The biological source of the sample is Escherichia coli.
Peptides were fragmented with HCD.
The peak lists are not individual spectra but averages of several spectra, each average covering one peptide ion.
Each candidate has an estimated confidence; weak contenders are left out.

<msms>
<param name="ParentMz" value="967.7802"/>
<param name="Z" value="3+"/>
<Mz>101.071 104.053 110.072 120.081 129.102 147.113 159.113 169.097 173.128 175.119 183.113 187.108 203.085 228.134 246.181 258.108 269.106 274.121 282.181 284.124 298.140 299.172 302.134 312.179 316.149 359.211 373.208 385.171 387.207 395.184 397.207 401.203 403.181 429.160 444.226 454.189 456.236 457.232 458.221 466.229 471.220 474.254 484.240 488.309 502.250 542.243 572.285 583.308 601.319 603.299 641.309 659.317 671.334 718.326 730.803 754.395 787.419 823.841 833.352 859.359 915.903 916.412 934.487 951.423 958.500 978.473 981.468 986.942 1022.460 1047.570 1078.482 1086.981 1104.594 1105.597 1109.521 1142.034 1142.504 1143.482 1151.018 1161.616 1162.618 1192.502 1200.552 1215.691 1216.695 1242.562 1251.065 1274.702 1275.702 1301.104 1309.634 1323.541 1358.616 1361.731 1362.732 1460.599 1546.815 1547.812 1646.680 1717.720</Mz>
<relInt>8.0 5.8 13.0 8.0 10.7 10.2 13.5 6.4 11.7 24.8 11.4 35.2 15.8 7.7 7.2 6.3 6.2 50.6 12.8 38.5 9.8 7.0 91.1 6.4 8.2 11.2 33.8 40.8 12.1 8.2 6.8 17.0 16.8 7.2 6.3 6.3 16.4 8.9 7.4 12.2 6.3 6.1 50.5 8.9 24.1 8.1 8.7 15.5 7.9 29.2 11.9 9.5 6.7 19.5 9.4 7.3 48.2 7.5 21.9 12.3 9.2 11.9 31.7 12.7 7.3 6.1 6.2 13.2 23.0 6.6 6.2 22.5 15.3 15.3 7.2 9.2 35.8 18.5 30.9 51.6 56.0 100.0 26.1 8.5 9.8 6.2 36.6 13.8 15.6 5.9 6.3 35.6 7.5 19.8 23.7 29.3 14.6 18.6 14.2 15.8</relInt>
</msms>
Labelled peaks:
y1 +R: 175.12
y2 +H: 312.18
y4 +QY: 603.30
y5 +D: 718.33
y6 +D: 833.35
y9 +PFD: 1192.50
y10 +M: 1323.54
y11 +H: 1460.60
y11++: 730.80
y12 +W: 1646.68
y12++: 823.84
y13 +A: 1717.72
y13++: 859.36
y14++ +I: 915.90
y15++ +A: 951.42
y16++ +A: 986.94
y17++ +A: 1022.46
y18++ +E: 1086.98
y19++ +Q: 1151.02
y20++ +V: 1200.55
y21++ +T: 1251.07
b2 +VS: 187.11
b3 +D: 302.13
b4 +V: 401.20
b5 +T: 502.25
b6 +V: 601.32
y3-H2O: 457.23
y19-NH3++: 1142.50
y21-NH3++: 1242.56
b2-H2O: 169.10
b3-H2O: 284.12
b5-H2O: 484.24
b6-H2O: 583.31
a2: 159.11
a4: 373.21
a5: 474.25
int(VQ): 228.13
int(QE): 258.11
int(HM): 269.11
int(DVT-H2O): 298.14
int(DVT): 316.15
int(AWH): 395.18
int(SDVT): 403.18
int(TVQE): 458.22
imm Q: 101.07
imm M: 104.05
imm H: 110.07
imm F: 120.08
y14++ M+1: 916.41
Candidate: VSDVTVQEAAAIAWHMPFDDDQYHR
Confidence in the match: confident, 99%
Runners-up: none close
Modified residues: none
Molecular formula: C128H185N35O41S
Monoisotopic mass: 2900.3188 Da
Explained intensity: 57%
Backbone bonds with an ion: 20 of 24
Order not shown by the fragments: V1-S2, P17-D19, Q22-Y23